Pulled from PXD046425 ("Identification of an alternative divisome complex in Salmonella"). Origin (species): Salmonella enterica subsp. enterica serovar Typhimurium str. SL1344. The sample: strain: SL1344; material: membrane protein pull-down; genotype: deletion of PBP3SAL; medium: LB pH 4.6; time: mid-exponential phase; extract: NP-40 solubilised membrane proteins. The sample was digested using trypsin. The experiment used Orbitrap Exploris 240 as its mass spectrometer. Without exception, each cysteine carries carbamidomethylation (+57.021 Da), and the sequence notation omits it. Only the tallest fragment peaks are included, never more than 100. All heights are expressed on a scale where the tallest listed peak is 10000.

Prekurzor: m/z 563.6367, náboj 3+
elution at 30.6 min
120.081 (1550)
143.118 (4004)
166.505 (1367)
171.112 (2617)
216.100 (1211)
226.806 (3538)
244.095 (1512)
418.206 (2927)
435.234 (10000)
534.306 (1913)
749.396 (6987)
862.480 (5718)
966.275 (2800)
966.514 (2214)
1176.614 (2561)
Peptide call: GIVNENTVLNTVPYR
Conf.: 90%
PTMs: none; Monoisotopic mass: 1687.8893 Da; Bonds covered: 5 of 14; Observed mass: 1687.888 Da; Order not fixed by the main ion series: G1-I2, V3-V8, N10-T11, P13-R15
Peak assignments:
- y3, 435.234
- y6, 749.396
- y7, 862.480
- a2, 143.118
- y3-17, 418.206
- b2, 171.112
- y4, 534.306
- internal-NE, 244.095
- internal-NT, 216.100